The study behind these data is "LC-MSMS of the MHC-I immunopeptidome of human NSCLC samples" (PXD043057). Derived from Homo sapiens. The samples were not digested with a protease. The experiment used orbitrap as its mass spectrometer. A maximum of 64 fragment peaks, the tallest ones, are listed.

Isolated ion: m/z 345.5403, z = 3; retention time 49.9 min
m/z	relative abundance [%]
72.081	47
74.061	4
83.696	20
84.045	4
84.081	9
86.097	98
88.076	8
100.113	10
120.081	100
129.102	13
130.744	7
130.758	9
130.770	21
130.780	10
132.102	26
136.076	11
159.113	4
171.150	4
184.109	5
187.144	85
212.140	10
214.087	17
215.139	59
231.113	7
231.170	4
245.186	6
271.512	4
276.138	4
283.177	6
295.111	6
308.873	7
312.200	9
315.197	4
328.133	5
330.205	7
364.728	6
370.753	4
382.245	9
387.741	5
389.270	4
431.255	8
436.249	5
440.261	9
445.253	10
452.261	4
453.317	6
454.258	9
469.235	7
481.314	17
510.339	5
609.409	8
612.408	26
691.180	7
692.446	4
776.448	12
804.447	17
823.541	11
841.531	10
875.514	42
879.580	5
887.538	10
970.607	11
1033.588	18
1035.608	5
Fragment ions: imm V 72.081, imm K-NH3 84.081, imm L/I 86.097, imm F 120.081, y1 132.102, b2-CH4SO 231.113, y2 231.170, internal KPG 283.177, b2 295.111, y7^2 370.753, internal PGKV 382.245, b8^2 452.261, internal PGKVV 481.314, y6 612.408, a7 776.448, b7 804.447, y8-CH4SO 823.541, y8 887.538
Peptide call: FM[+15.9949]KPGKVVL (99%)
Modified residues: oxidation on M2
Monoisotopic mass: 1033.5994 Da
Error: -0.3 ppm
Protein match: Large ribosomal subunit protein eL27 (RPL27, P61353)
Organism: Homo sapiens
Stretches of unproven order: P4-V7